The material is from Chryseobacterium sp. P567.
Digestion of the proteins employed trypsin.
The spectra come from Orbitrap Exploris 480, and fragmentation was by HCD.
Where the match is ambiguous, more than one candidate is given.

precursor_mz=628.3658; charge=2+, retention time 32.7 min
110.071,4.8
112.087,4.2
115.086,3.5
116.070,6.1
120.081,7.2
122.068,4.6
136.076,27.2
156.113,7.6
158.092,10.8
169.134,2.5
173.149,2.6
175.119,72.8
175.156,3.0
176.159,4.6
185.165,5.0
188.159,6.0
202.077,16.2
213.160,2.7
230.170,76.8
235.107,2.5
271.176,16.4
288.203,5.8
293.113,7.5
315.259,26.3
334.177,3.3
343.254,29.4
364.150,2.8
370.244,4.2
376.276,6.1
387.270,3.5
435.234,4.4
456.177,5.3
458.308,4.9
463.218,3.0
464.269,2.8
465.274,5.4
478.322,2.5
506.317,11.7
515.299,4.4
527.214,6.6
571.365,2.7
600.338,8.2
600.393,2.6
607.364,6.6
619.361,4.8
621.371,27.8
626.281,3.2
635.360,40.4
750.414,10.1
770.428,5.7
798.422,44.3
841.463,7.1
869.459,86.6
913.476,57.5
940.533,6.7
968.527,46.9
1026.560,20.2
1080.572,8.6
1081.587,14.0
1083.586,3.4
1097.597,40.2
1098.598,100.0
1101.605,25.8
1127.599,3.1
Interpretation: [TMT6plex]-IYEYAVIR
Match confidence: 0.99
Mass error: -0.4 ppm; Bonds covered: 7 of 7; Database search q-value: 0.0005
Fragment annotation: 175.119 (y1), 288.203 (y2), 387.270 (y3), 458.308 (y4), 621.371 (y5), 750.414 (y6), 913.476 (y7), 343.254 (b1), 506.317 (b2), 635.360 (b3), 798.422 (b4), 869.459 (b5), 968.527 (b6), 158.092 (y1-NH3), 271.176 (y2-NH3), 370.244 (y3-NH3), 315.259 (a1), 478.322 (a2), 607.364 (a3), 770.428 (a4), 841.463 (a5), 940.533 (a6), 619.361 (p-H2O 2+), 185.165 (int(VI-CO)), 213.160 (int(VI)), 235.107 (int(YA)), 293.113 (int(YE)), 334.177 (int(YAV)), 364.150 (int(EYA)), 456.177 (int(YEY)), 463.218 (int(EYAV)), 527.214 (int(YEYA)), 112.087 (imm. R-NH3), 136.076 (imm. Y), 230.170 (intact tag)